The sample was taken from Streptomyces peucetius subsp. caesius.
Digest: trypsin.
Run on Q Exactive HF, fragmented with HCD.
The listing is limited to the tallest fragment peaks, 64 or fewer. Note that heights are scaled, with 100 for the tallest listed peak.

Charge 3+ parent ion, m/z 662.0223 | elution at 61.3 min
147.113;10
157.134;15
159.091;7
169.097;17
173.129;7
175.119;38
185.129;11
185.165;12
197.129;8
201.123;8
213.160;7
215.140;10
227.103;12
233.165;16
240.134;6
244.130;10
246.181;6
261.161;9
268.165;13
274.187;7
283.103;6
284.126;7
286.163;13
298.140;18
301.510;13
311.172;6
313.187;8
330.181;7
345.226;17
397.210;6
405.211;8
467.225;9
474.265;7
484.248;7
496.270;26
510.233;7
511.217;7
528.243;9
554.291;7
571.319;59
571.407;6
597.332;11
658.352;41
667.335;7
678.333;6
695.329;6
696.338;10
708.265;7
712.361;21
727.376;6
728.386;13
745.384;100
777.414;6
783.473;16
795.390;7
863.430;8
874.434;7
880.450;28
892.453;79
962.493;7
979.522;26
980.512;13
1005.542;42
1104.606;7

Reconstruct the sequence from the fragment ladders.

The precursor ion at m/z 662.0223 carries charge 3+, so its neutral mass is 1983.045 Da.

Reading the y ions from the C-terminus, with water plus a proton (19.018) as the start:
y1 175.119: +156.101 = R
y2 274.187: +99.068 = V
y3 345.226: +71.039 = A
y4 474.265: +129.039 = E
y5 571.319: +97.054 = P
y6 658.352: +87.033 = S
y7 745.384: +87.032 = S
y8 892.453: +147.069 = F
y9 1005.542: +113.089 = L/I
y10 1104.606: +99.064 = V
Mass difference, last y ion to MH+: 879.45 = an open gap

b ions, from the N-terminus, starting at a proton (1.007):
b2 185.129: +184.122 = maybe A + L/I; order not shown
b3 313.187: +128.058 = Q
b5 484.248: +171.061 = maybe G + N; order not shown
b6 597.332: +113.084 = L/I
b7 712.361: +115.029 = D
b9 880.450: +168.089 = maybe A + P; order not shown
b10 979.522: +99.072 = V

Result: <184.122>Q<171.061>LD<168.089>VLFSSPEAVR, incomplete where a mass is shown. L stands for leucine or isoleucine, which have the same mass.

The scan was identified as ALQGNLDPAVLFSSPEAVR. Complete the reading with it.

Gap 184.122 -> AL (184.121)
Gap 171.061 -> GN (171.064)
Gap 168.089 -> PA (168.090)
The whole peptide comes to 1983.043 Da, against 1983.045 measured.

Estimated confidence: 99%
Peak identities:
a2	157.134
internal PA	169.097
y1	175.119
b2	185.129
internal VL-CO	185.165
internal VL	213.160
internal PE	227.103
internal LF-CO	233.165
internal LF	261.161
internal PAV	268.165
y2	274.187
internal DPA	284.126
y5^2	286.163
internal PEA	298.140
b3	313.187
y3	345.226
internal LDPA	397.210
b5-NH3	467.225
y4	474.265
b5	484.248
y5-NH3	554.291
y5	571.319
b6	597.332
y6	658.352
b7-NH3	695.329
b7	712.361
y7-H2O	727.376
y7	745.384
b9-NH3	863.430
y8-H2O	874.434
b9	880.450
y8	892.453
b10-NH3	962.493
b10	979.522
y9	1005.542
y10	1104.606